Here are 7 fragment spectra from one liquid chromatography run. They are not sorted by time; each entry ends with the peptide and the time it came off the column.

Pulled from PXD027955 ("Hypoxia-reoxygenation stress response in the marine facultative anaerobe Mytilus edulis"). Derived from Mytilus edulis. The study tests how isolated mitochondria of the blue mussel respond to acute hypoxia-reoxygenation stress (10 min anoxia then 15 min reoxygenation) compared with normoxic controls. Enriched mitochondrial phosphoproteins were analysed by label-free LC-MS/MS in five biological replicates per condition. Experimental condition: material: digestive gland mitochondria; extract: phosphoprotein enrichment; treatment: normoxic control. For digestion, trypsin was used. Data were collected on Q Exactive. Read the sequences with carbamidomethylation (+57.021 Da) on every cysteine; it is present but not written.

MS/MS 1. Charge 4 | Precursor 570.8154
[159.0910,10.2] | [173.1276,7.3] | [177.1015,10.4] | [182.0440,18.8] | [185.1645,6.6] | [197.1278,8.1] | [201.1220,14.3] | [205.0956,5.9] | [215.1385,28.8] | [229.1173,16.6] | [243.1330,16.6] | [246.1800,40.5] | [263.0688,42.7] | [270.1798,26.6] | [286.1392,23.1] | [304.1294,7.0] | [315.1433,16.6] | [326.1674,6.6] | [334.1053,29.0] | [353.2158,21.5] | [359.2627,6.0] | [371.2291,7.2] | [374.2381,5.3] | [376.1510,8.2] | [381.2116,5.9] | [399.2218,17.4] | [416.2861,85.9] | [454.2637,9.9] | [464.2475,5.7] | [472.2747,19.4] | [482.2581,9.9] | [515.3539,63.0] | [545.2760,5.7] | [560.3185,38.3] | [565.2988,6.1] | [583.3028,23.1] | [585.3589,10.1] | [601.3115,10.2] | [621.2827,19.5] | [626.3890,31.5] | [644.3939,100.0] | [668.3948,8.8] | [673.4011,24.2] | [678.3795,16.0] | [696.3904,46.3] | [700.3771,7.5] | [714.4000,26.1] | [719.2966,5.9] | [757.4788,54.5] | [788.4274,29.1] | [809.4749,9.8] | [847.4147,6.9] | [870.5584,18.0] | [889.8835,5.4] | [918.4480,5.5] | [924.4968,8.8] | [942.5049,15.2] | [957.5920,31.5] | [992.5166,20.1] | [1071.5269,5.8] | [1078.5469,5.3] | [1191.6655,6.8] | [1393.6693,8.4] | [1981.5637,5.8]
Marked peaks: y2 +VK = 246.1800 | y3 +L = 359.2627 | y4 +G = 416.2861 | y5 +V = 515.3539 | y6 +E = 644.3939 | y7 +I = 757.4788 | y8 +L = 870.5584 | y9 +S = 957.5920 | b2 +EI = 243.1330 | b3 +K = 371.2291 | b5 +ET = 601.3115 | b6 +L = 714.4000 | b8 +ID = 942.5049 | b9++ +M[Oxidation] = 545.2760 | y6-H2O = 626.3890 | b3-H2O = 353.2158 | b4-H2O = 482.2581 | b5-H2O = 583.3028 | b6-H2O = 696.3904 | b7-H2O = 809.4749 | b8-H2O = 924.4968 | b9-H2O = 1071.5269 | a2 = 215.1385 | SL-CO internal = 173.1276 | SL internal = 201.1220 | ID internal = 229.1173 | DM[Oxidation] internal = 263.0688 | VGL internal = 270.1798 | EVG internal = 286.1392 | DM[Oxidation]A internal = 334.1053 | IDM[Oxidation] internal = 376.1510 | IEVG internal = 399.2218 | IKET internal = 472.2747
Top hit: EIKETLIDM[Oxidation]AYSLIEVGLVK
Est. probability: 99%
Other possibilities: none
Retention time: 148.7 min

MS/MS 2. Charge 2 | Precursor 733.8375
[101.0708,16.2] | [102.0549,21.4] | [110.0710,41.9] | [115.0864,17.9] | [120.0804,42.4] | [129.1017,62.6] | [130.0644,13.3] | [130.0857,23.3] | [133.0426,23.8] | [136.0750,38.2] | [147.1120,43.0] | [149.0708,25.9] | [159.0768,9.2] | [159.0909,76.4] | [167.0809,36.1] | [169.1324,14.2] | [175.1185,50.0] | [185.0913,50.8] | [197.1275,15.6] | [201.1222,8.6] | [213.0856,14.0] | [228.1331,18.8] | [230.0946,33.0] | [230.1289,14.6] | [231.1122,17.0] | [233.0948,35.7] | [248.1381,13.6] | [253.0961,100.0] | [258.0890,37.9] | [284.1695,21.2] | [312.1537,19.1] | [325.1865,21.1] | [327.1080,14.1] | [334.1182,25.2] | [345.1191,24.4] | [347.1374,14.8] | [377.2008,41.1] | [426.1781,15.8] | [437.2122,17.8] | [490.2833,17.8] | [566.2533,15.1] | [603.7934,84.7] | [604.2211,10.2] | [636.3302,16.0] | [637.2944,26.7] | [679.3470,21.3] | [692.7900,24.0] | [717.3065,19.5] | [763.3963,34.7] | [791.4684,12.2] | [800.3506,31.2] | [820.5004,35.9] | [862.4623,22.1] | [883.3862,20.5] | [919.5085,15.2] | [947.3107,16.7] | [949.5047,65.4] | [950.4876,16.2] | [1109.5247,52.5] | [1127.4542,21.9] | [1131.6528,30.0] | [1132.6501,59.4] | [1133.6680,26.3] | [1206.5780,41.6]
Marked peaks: y1 +K = 147.1120 | y3 +TE = 377.2008 | y4 +I = 490.2833 | y6 +CL = 763.3963 | y7 +V = 862.4623 | y8 +S = 949.5047 | y9 +C = 1109.5247 | y10 +P = 1206.5780 | y10++ = 603.7934 | y1-H2O = 129.1017 | y1-NH3 = 130.0857 | a1 = 102.0549 | a2 = 233.0948 | PCS-H2O internal = 327.1080 | PCS internal = 345.1191 | CSV internal = 347.1374 | PCSVC internal = 604.2211 | PCSVCL internal = 717.3065 | imm C(cam) = 133.0426
Top hit: EMPCSVCLITEK
Est. probability: 99%
Other possibilities: none
Retention time: 81.1 min

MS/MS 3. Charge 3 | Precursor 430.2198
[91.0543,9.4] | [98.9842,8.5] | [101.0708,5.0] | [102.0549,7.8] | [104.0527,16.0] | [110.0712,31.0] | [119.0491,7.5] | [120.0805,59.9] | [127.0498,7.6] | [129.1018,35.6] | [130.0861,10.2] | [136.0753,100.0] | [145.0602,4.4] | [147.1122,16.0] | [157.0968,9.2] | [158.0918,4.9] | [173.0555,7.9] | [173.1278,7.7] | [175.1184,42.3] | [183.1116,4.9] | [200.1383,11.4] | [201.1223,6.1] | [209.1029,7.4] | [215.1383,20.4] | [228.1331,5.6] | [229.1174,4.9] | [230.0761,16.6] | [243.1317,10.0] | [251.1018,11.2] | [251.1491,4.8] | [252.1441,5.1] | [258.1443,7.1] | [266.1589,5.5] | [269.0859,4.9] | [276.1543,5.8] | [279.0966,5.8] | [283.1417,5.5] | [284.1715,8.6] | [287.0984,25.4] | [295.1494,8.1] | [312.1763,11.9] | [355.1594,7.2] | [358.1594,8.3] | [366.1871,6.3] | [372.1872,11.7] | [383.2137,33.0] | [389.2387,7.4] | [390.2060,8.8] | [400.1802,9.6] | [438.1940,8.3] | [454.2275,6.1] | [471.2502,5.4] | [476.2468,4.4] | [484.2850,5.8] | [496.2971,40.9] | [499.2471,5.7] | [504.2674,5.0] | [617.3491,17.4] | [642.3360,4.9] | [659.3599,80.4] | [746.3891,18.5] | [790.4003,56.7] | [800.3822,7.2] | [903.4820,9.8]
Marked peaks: y1 +R = 175.1184 | y2 +H = 312.1763 | y3 +A = 383.2137 | y4 +L = 496.2971 | y5 +Y = 659.3599 | y6 +M = 790.4003 | y7 +L = 903.4820 | b2 +VG = 157.0968 | b5 +DNL = 499.2471 | y1-NH3 = 158.0918 | y2-NH3 = 295.1494 | y3-NH3 = 366.1871 | y5-NH3 = 642.3360 | a2 = 129.1018 | GD-CO internal = 145.0602 | GD internal = 173.0555 | NL-CO internal = 200.1383 | AH internal = 209.1029 | NL internal = 228.1331 | DN internal = 230.0761 | GDN internal = 287.0984 | GDNL internal = 400.1802 | imm M = 104.0527 | imm H = 110.0712 | imm Y = 136.0753
Top hit: VGDNLMYLAHR
Est. probability: 99%
Other possibilities: none
Retention time: 69.8 min

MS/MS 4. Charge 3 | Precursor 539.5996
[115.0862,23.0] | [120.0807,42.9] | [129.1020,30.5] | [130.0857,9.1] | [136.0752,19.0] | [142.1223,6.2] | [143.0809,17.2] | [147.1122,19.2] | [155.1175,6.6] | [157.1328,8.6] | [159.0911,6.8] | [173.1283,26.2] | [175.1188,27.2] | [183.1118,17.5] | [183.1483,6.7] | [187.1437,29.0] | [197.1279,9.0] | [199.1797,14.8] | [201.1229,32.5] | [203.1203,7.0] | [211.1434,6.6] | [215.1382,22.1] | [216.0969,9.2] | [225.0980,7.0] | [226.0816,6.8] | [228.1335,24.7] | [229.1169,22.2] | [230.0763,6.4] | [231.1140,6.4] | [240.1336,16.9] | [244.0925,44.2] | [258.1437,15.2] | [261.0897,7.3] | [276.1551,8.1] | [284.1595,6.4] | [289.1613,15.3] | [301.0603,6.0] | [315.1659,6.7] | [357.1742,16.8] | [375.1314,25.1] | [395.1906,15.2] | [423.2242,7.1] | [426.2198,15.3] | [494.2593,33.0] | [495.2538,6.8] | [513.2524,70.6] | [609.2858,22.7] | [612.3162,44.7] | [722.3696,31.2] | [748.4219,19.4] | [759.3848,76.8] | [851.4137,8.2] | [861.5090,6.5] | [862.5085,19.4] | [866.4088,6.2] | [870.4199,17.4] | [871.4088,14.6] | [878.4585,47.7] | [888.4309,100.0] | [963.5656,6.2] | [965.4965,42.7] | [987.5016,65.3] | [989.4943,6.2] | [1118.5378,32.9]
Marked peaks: y1 +R = 175.1188 | y2 +N = 289.1613 | y3 +H = 426.2198 | y4 +S = 513.2524 | y5 +V = 612.3162 | y6 +F = 759.3848 | y7 +E = 888.4309 | y8 +V = 987.5016 | y9 +M = 1118.5378 | b2 +AA = 143.0809 | y7-H2O = 870.4199 | y7-NH3 = 871.4088 | a2 = 115.0862 | VE-CO internal = 201.1229 | MV-CO internal = 203.1203 | NE-CO internal = 216.0969 | SH internal = 225.0980 | NE-H2O internal = 226.0816 | LN internal = 228.1335 | VE internal = 229.1169 | MV internal = 231.1140 | NE internal = 244.0925 | EM internal = 261.0897 | LNE internal = 357.1742 | NEM internal = 375.1314 | imm F = 120.0807
Top hit: AALNEMVEFVSHNR
Est. probability: 99%
Other possibilities: none
Retention time: 97.4 min

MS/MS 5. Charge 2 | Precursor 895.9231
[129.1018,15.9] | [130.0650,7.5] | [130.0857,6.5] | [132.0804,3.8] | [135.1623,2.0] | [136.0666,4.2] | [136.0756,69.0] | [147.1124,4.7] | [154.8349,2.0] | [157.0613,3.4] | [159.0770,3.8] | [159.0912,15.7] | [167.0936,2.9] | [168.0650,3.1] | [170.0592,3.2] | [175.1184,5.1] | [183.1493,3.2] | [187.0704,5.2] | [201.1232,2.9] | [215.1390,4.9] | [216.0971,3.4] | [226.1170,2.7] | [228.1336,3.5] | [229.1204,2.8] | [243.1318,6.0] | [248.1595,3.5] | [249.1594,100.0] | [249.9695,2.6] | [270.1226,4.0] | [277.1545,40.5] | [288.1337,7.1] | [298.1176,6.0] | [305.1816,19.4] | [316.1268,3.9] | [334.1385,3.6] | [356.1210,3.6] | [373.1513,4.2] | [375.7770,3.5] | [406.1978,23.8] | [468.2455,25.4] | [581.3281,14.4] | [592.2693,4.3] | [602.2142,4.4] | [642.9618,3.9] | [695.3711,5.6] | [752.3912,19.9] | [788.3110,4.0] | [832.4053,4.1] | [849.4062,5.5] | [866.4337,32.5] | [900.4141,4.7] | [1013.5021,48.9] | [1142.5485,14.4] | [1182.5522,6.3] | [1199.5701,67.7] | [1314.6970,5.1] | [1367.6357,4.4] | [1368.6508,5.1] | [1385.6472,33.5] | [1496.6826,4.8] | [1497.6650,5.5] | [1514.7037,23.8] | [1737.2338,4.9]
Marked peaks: y1 +K = 147.1124 | y2 +T = 248.1595 | y3 +G = 305.1816 | y4 +Y = 468.2455 | y5 +L = 581.3281 | y6 +N = 695.3711 | y7 +G = 752.3912 | y8 +N = 866.4337 | y9 +F = 1013.5021 | y10 +E = 1142.5485 | y11 +G = 1199.5701 | y12 +W = 1385.6472 | y13 +E = 1514.7037 | b2 +YI = 277.1545 | b3 +E = 406.1978 | b4 +W = 592.2693 | y1-H2O = 129.1018 | y1-NH3 = 130.0857 | y8-NH3 = 849.4062 | y11-NH3 = 1182.5522 | y12-H2O = 1367.6357 | y13-H2O = 1496.6826 | y13-NH3 = 1497.6650 | a2 = 249.1594 | GT internal = 159.0770 | GE internal = 187.0704 | IE-CO internal = 215.1390 | NL internal = 228.1336 | IE internal = 243.1318 | EW-CO internal = 288.1337 | EW-H2O internal = 298.1176 | EW internal = 316.1268 | GEF internal = 334.1385 | EWG internal = 373.1513 | imm Y = 136.0756 | imm W = 159.0912 | y12-H2O isotope = 1368.6508
Top hit: YIEWGEFNGNLYGTK
Est. probability: 99%
Other possibilities: none
Retention time: 110.8 min

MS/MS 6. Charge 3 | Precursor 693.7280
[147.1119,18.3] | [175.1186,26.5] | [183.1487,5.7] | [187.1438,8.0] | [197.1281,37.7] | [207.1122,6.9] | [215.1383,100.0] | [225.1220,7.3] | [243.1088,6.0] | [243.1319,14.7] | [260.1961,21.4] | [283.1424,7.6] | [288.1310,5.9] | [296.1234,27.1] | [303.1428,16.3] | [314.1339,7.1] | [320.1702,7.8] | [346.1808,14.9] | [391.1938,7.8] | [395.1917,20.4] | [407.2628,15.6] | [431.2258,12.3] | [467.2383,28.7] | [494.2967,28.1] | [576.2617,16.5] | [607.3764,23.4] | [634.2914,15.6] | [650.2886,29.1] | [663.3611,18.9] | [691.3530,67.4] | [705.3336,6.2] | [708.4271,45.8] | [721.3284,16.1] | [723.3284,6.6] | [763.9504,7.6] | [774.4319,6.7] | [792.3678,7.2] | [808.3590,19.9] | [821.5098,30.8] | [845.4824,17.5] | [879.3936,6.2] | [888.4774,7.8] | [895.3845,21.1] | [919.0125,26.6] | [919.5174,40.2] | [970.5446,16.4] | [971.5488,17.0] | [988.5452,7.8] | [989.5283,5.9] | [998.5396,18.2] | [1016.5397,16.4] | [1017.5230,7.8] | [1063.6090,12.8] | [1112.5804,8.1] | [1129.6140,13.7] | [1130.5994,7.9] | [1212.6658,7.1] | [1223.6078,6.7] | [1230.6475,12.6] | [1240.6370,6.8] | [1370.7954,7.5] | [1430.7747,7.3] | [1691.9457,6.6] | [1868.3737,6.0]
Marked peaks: y1 +K = 147.1119 | y2 +L = 260.1961 | y3 +F = 407.2628 | y4 +S = 494.2967 | y5 +L = 607.3764 | y6 +T = 708.4271 | y7 +L = 821.5098 | y9 +NQ = 1063.6090 | y12 +PPI = 1370.7954 | y13++ +R = 763.9504 | y14++ +Y = 845.4824 | y15++ +F = 919.0125 | b2 +EL = 243.1319 | b8 = 1016.5397 | b9 +N = 1130.5994 | b2-H2O = 225.1220 | b5-H2O = 691.3530 | b5-H2O++ = 346.1808 | b6-NH3++ = 395.1917 | b8-H2O = 998.5396 | b9-H2O = 1112.5804 | b10-H2O = 1240.6370 | a2 = 215.1383 | NQ internal = 243.1088 | YR internal = 320.1702 | FYR internal = 467.2383 | y15++ isotope = 919.5174
Top hit: ELFYRPPINQLTLSFLK
Est. probability: 99%
Other possibilities: none
Retention time: 128.9 min

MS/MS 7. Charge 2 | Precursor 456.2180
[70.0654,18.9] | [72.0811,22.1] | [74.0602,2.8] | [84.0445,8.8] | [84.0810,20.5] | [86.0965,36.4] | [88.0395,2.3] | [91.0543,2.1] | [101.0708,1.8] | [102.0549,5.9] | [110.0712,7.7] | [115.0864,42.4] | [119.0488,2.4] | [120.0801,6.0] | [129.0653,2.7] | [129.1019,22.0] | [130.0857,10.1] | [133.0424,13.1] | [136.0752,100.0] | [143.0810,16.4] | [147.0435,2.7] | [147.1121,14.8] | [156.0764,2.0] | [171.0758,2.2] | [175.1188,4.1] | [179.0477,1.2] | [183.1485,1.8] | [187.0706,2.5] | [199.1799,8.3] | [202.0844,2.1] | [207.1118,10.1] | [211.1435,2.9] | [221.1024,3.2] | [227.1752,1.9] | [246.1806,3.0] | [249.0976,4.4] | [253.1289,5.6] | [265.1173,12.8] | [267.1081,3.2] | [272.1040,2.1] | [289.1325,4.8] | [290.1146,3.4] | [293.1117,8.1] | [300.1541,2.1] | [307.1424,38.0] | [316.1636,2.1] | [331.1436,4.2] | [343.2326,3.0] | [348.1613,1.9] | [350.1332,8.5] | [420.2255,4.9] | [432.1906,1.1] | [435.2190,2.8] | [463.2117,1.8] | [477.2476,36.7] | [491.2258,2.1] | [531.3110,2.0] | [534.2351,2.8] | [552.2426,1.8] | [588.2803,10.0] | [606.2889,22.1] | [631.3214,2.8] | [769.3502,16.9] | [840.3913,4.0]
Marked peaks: y1 +K = 147.1121 | y2 +C = 307.1424 | y3 +L = 420.2255 | y4 +G = 477.2476 | y5 +E = 606.2889 | y6 +Y = 769.3502 | y7 +A = 840.3913 | b2 +AA = 143.0810 | y1-H2O = 129.1019 | y1-NH3 = 130.0857 | y2-H2O = 289.1325 | y2-NH3 = 290.1146 | y5-H2O = 588.2803 | a2 = 115.0864 | EG internal = 187.0706 | YE-CO internal = 265.1173 | YE internal = 293.1117 | EGL internal = 300.1541 | GLC internal = 331.1436 | YEG internal = 350.1332 | imm E-H2O = 84.0445 | imm K-NH3 = 84.0810 | imm L/I = 86.0965 | imm E = 102.0549 | imm C(cam) = 133.0424 | imm Y = 136.0752
Top hit: AAYEGLCK
Est. probability: 99%
Other possibilities: none
Retention time: 34.4 min